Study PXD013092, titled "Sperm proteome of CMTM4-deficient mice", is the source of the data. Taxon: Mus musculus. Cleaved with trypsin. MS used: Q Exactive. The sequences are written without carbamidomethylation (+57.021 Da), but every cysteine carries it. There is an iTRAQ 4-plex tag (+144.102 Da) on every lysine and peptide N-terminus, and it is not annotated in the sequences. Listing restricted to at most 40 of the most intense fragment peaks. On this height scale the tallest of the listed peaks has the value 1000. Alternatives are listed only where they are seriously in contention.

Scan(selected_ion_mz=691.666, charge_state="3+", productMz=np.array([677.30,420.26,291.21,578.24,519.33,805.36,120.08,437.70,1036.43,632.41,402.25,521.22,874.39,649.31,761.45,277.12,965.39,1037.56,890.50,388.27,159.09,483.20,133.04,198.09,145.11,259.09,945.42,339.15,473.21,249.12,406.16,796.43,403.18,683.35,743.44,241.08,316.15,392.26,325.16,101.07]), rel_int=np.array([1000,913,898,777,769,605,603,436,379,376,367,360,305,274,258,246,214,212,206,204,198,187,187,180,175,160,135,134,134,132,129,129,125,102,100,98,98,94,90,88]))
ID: TCDGVQCAFEELVEK
Confidence: firm, 99%
Elemental formula: C82[13C]6H141N21[15N]2O30S2
Calculated monoisotopic mass: 2071.9798 Da
Share of listed intensity explained: 79%
Protein match: Ras-related protein Rab-18 (Rab18, P35293)
Position in protein: 154-168
Fragment assignments: 291.21 y1 | 420.26 y2 | 519.33 y3 | 632.41 y4 | 761.45 y5 | 890.50 y6 | 1037.56 y7 | 521.22 b3 | 578.24 b4 | 677.30 b5 | 805.36 b6 | 965.39 b7 | 1036.43 b8 | 402.25 y2-H2O | 743.44 y5-H2O | 649.31 a5 | 241.08 int(EE-H2O) | 249.12 int(FE-CO) | 259.09 int(EE) | 277.12 int(FE) | 406.16 int(FEE) | 101.07 imm Q | 120.08 imm F | 133.04 imm C(cam) | 145.11 whole tag